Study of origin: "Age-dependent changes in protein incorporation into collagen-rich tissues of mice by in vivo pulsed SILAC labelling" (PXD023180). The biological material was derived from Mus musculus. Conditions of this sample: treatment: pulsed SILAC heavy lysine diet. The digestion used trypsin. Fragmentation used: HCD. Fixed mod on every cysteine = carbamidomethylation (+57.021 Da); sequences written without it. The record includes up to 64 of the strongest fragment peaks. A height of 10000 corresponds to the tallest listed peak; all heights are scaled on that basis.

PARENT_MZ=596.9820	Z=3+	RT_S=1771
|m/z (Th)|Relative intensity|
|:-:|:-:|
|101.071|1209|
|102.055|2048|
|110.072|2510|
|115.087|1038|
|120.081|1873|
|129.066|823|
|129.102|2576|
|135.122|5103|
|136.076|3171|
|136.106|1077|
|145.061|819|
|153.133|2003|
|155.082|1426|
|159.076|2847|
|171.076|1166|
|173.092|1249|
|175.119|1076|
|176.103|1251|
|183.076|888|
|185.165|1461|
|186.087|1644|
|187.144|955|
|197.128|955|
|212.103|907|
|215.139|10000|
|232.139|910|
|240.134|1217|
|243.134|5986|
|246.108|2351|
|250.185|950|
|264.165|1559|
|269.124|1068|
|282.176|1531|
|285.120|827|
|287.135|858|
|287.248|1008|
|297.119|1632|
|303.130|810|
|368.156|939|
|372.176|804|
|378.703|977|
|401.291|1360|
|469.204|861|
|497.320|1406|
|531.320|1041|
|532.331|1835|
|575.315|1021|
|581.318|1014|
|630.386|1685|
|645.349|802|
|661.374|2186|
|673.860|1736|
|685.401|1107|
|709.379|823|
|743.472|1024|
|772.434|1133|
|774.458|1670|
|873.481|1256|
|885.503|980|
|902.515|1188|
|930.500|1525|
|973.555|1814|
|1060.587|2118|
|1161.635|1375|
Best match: LEEAGGATSAQIEMNK(+6)K(+6) (prob. 0.90)
Modifications: a heavy SILAC label on K16 and a heavy SILAC label on K17
Formula: C61[13C]12H125N21O28S
Calculated monoisotopic mass: 1787.9126 Da
Error: +6.4 ppm
Share of listed intensity explained: 49%
Bonds covered: 14 of 16
Labelled peaks: 153.133 -> y1; 287.248 -> y2; 401.291 -> y3; 532.331 -> y4; 661.374 -> y5; 774.458 -> y6; 902.515 -> y7; 973.555 -> y8; 1060.587 -> y9; 1161.635 -> y10; 581.318 -> y10++; 645.349 -> y12++; 673.860 -> y13++; 709.379 -> y14++; 243.134 -> b2; 372.176 -> b3; 135.122 -> y1-H2O; 136.106 -> y1-NH3; 215.139 -> a2; 186.087 -> internal AGG; 269.124 -> internal SAQ-H2O; 287.135 -> internal SAQ; 101.071 -> imm Q; 102.055 -> imm E